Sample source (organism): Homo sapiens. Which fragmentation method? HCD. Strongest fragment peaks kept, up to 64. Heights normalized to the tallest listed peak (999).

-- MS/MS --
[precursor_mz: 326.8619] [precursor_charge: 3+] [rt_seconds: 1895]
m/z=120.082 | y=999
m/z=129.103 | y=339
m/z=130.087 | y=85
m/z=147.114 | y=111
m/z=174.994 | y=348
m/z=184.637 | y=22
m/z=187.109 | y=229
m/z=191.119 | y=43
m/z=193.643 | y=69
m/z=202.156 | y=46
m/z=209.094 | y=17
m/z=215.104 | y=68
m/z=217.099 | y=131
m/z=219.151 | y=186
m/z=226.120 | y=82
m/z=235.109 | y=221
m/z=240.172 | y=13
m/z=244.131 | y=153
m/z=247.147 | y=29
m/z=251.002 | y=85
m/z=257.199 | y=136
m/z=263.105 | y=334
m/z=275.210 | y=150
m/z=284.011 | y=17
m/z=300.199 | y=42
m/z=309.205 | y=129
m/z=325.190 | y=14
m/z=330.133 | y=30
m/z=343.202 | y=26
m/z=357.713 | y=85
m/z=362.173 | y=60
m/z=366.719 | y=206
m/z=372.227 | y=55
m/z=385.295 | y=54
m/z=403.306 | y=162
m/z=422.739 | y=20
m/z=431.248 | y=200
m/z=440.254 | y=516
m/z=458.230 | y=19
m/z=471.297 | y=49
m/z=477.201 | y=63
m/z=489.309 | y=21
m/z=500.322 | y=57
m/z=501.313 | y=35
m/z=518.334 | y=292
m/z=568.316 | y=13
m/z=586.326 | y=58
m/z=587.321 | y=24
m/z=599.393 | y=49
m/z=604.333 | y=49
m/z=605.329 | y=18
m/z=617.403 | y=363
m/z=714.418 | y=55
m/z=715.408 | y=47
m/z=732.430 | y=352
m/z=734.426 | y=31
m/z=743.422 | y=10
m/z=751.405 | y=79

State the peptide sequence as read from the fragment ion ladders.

Neutral mass 977.564 Da (precursor m/z 326.8619, 3+).

Start at 19.018 (water plus a proton) and follow the y series from the C-terminus:
y1 147.114: +128.096 = K
y2 275.210: +128.096 = K
y3 403.306: +128.096 = K
y4 518.334: +115.028 = D
y5 617.403: +99.069 = V
y6 732.430: +115.027 = D
From: last y ion; to: whole peptide (MH+); difference: 246.14 = maybe F + V; order not shown

The b ions, taken from the N-terminus, build up from a proton (1.007):
b2 247.147: +246.140 = maybe F + V; order not shown
b3 362.173: +115.026 = D

So far the sequence reads <gap 246.140>DVDKKK, with masses in place of the unread parts.

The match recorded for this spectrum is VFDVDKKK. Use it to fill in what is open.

246.140: VF, 246.137 by calculation
Whole peptide: calculated 977.555 Da, measured 977.564.

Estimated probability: 0.99
Ion assignments: y1 147.114, y2 275.210, y3 403.306, y3²⁺ 202.156, y4 518.334, y5 617.403, y5²⁺ 309.205, y6 732.430, y6²⁺ 366.719, y7²⁺ 440.254, b2 247.147, b3 362.173, y1-H2O 129.103, y1-NH3 130.087, y2-H2O 257.199, y3-H2O 385.295, y3-NH3²⁺ 193.643, y4-H2O 500.322, y5-H2O 599.393, y5-H2O²⁺ 300.199, y6-H2O 714.418, y6-NH3 715.408, y6-H2O²⁺ 357.713, y7-H2O²⁺ 431.248, a2 219.151, DV-CO internal 187.109, DV internal 215.104, FD-CO internal 235.109, DK internal 244.131, FD internal 263.105, DVD internal 330.133, VDK internal 343.202, DKK internal 372.227, DVDK internal 458.230, VDKK internal 471.297, FDVD internal 477.201, imm. F 120.082